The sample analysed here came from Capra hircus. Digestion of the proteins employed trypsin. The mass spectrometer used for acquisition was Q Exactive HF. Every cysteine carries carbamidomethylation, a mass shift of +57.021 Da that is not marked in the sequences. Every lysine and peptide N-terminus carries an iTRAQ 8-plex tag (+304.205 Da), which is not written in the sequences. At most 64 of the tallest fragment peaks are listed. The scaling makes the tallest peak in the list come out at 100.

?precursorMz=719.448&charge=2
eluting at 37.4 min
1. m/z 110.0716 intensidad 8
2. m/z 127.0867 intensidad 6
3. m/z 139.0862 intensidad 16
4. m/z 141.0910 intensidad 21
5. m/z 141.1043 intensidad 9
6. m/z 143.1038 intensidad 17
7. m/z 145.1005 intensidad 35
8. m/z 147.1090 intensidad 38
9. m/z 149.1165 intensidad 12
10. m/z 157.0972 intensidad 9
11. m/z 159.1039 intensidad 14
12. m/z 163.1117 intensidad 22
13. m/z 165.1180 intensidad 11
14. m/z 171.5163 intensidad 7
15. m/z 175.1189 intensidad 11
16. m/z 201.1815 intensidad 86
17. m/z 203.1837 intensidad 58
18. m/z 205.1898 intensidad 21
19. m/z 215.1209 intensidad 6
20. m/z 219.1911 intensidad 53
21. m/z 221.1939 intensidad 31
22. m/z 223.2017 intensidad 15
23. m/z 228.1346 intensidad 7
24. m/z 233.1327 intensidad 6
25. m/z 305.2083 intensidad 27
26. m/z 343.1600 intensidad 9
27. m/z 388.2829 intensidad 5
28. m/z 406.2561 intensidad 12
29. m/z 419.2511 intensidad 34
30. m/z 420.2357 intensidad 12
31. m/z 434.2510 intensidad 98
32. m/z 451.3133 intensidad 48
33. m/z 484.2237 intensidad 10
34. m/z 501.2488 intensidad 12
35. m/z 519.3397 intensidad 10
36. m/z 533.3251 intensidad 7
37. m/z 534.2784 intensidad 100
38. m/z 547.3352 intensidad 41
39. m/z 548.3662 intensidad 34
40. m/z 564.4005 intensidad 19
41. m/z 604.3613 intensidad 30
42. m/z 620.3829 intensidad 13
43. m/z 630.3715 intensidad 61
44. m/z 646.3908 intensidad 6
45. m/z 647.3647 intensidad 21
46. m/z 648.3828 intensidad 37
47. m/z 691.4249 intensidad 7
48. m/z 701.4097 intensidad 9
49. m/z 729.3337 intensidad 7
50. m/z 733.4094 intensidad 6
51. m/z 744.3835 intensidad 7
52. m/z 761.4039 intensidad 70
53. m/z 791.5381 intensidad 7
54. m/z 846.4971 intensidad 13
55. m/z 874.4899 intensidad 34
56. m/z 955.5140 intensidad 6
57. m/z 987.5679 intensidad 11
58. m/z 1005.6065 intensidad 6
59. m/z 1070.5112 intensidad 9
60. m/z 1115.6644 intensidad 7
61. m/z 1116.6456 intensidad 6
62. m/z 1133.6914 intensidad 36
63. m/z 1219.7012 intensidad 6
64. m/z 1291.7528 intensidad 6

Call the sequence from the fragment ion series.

Precursor: m/z 719.448; charge: 2+; neutral mass: 1436.881 Da.

y ladder (C-terminus first), start = water + proton (19.018):
y1 451.3133: +432.2955 = K(+304.21)
y2 564.4005: +113.0872 = L/I
y4 791.5381: +227.1376 = tentatively A + R, or L/I + N, or Q + V, order unknown
From: last y ion; to: whole peptide (MH+); difference: 646.35 = residues not identified by this step

b series | from N-terminus | start H+ (1.007):
b1 419.2511: +418.2438 = N with the terminal +304.21
b2 534.2784: +115.0273 = D
b3 647.3647: +113.0863 = L/I
b4 761.4039: +114.0392 = N
b5 874.4899: +113.0860 = L/I
b6 987.5679: +113.0780 = L/I
Gap from the last b ion to MH+ - H2O: 432.31 = K(+304.21)

We match the spectrum to NDINILK, calculated mass 1436.881 Da. The steps do not tell L from I, so the letters chosen there are not shown by the ladders.

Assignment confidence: 98%
Marked peaks:
451.3133: y1
564.4005: y2
791.5381: y4
419.2511: b1
534.2784: b2
647.3647: b3
761.4039: b4
874.4899: b5
987.5679: b6
744.3835: b4-NH3
733.4094: a4
846.4971: a5
343.1600: internal DIN
305.2083: intact tag